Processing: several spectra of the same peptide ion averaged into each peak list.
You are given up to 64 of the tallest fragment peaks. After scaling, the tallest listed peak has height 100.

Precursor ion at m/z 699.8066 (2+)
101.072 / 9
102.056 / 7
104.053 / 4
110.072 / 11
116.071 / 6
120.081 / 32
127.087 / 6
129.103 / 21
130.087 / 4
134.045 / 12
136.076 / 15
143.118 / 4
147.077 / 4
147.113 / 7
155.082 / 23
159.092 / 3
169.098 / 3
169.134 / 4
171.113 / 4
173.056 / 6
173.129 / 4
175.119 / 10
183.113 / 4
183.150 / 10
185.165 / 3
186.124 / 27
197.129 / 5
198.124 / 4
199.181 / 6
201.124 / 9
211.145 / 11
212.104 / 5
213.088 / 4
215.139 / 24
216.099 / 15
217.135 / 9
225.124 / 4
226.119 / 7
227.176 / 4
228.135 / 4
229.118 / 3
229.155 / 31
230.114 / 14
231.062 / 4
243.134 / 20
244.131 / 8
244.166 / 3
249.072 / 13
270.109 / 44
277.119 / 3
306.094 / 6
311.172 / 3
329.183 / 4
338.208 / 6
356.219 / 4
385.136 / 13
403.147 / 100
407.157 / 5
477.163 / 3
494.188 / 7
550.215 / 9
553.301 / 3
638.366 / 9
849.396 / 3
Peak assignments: 134.045 [y1 +D], 249.072 [y2 +D], 306.094 [y3 +G], 403.147 [y4 +P], 550.215 [y5 +F], 243.134 [b2 +EL], 356.219 [b3 +L], 849.396 [b7], 231.062 [y2-H2O], 385.136 [y4-H2O], 225.124 [b2-H2O], 338.208 [b3-H2O], 553.301 [b5-H2O], 102.056 [a1], 215.139 [a2], 127.087 [internal PG-CO], 155.082 [internal PG], 173.056 [internal GD], 173.129 [internal LS-CO], 183.113 [internal LS-H2O], 199.181 [internal LL-CO], 201.124 [internal LS], 216.099 [internal SQ], 227.176 [internal LL], 270.109 [internal PGD], 311.172 [internal LSQ-H2O], 329.183 [internal LSQ], 407.157 [internal QYD], 494.188 [internal SQYD], 101.072 [immonium Q], 120.081 [immonium F], 136.076 [immonium Y]
Interpretation: ELLSQYDFPGDD (confidence 99%)
Elemental formula: C62H87N13O24; Calculated mass: 1397.5987 Da; Explained intensity: 63%; Bond coverage: 7 of 11

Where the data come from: Taxonomy: Escherichia coli. The method of fragmentation was HCD.